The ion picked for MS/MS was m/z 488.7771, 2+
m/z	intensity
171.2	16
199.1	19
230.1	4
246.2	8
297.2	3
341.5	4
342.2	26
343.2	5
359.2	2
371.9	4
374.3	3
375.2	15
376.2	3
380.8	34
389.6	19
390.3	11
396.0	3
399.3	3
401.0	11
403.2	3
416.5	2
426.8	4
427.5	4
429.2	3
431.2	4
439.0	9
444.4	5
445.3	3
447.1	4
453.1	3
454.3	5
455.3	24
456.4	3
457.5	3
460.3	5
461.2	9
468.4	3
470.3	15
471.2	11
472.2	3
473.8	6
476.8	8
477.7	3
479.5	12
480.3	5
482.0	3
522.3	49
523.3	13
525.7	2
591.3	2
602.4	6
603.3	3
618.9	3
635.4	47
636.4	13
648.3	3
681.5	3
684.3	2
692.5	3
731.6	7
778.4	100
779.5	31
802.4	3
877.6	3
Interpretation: VVE[+14.0157]LFEAR
Probability: 90%
PTMs: methylation on E3
Formula: C45H73N11O13
Monoisotopic mass: 975.5389 Da
Mass error: +0.7 ppm
Bond coverage: 6 of 7
Measured neutral mass: 975.540 Da
Order taken from the database: none
Annotated peaks:
171.2	16	a2
199.1	19	b2
230.1	4	none
246.2	8	y2
297.2	3	none
341.5	4	none
342.2	26	b3
343.2	5	none
359.2	2	none
371.9	4	none
374.3	3	none
375.2	15	y3
376.2	3	y3 M+1
380.8	34	y6-H2O^2
389.6	19	y6^2
390.3	11	none
396.0	3	none
399.3	3	none
401.0	11	none
403.2	3	none
416.5	2	none
426.8	4	none
427.5	4	none
429.2	3	none
431.2	4	none
439.0	9	none
444.4	5	none
445.3	3	none
447.1	4	none
453.1	3	none
454.3	5	none
455.3	24	b4
456.4	3	b4 M+1
457.5	3	none
460.3	5	none
461.2	9	none
468.4	3	none
470.3	15	none
471.2	11	none
472.2	3	none
473.8	6	none
476.8	8	none
477.7	3	none
479.5	12	none
480.3	5	none
482.0	3	none
522.3	49	y4
523.3	13	y4 M+1
525.7	2	none
591.3	2	none
602.4	6	b5
603.3	3	b5 M+1
618.9	3	none
635.4	47	y5
636.4	13	y5 M+1
648.3	3	none
681.5	3	none
684.3	2	none
692.5	3	none
731.6	7	b6
778.4	100	y6
779.5	31	y6 M+1
802.4	3	b7
877.6	3	none

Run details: The sample material stems from Granulicella sp. Recorded for this sample: strain: WH15; genome: CP042596; material: cells (cytosolic protein extract); time: day 4 of growth; medium: PSYL5 medium. Proteins were proteolysed with trypsin. The measurements used LTQ Orbitrap Velos as the mass spectrometer and CID for fragmentation. Low-resolution MS/MS; allow 0.5 m/z on fragment masses.